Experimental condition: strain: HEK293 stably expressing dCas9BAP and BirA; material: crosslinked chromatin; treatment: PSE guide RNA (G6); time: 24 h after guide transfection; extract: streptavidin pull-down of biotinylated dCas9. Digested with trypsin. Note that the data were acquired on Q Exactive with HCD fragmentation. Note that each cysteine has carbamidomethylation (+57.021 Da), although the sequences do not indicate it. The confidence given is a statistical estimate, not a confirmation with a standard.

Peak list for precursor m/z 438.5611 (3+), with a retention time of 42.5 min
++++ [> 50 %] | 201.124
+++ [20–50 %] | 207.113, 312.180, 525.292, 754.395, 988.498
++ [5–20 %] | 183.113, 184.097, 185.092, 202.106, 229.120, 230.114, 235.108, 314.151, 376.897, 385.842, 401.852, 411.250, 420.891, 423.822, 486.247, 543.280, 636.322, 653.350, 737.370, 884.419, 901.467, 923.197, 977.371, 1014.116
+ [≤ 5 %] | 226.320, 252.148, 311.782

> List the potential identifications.
DLPSFTQNVHR
Posterior probability: 99%

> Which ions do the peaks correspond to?
int PS (185.092), a2+ (201.124), int SF-CO (207.113), b2+ (229.120), int TQ (230.114), int SF (235.108), y2+ (312.180), y3+ (411.250), y4+ (525.292), y9++ (543.280), y5-NH3+ (636.322), y5+ (653.350), y6-NH3+ (737.370), y6+ (754.395), y7+ (901.467), y8+ (988.498)

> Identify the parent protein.
Exportin-6 (XPO6, Q96QU8), residues 1093 to 1103.

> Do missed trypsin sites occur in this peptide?
No missed sites.

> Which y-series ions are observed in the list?
y2, y3, y4, y5, y6, y7, y8 and y9.

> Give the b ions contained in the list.
b2.